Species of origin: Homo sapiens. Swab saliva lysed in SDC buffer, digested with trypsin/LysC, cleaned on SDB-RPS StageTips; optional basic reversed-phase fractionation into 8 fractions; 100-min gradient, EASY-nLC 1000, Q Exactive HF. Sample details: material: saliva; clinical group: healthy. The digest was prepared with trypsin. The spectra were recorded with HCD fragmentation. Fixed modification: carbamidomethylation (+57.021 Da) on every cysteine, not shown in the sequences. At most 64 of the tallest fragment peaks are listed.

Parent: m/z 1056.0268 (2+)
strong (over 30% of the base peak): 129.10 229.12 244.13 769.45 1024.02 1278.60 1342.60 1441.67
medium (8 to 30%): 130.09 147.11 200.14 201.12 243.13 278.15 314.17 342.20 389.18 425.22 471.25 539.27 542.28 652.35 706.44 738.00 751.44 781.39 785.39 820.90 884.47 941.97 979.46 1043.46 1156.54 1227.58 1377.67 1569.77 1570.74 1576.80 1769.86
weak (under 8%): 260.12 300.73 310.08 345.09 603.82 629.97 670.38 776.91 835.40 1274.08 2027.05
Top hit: VELEAKVDALM[+15.9949]DEINFMK [near certain]
Formula: C92H151N21O31S2 | Explained intensity: 84% | Protein match: Keratin, type II cytoskeletal 5 (KRT5, P13647) | Protein positions: 287-304 | Measured neutral mass: 2110.039 Da | Stretches of unproven order: V1-E2, M11-D12
Annotation: {"129.10": "y1-H2O", "130.09": "y1-NH3", "147.11": "y1", "200.14": "internal AK", "201.12": "a2", "229.12": "b2", "243.13": "internal EL", "278.15": "y2", "314.17": "internal LEA", "342.20": "b3", "425.22": "y3", "471.25": "b4", "539.27": "y4", "542.28": "b5", "652.35": "y5", "670.38": "b6", "751.44": "b7-H2O", "769.45": "b7", "781.39": "y6", "785.39": "y13++", "820.90": "y14++", "835.40": "b15-NH3++", "884.47": "b8", "941.97": "y16++", "979.46": "y8-CH4SO", "1024.02": "parent-CH4SO++", "1043.46": "y8", "1156.54": "y9", "1227.58": "y10", "1278.60": "y11-CH4SO", "1342.60": "y11", "1377.67": "y12-CH4SO", "1441.67": "y12", "1569.77": "y13", "1576.80": "y14-CH4SO", "1769.86": "y15"}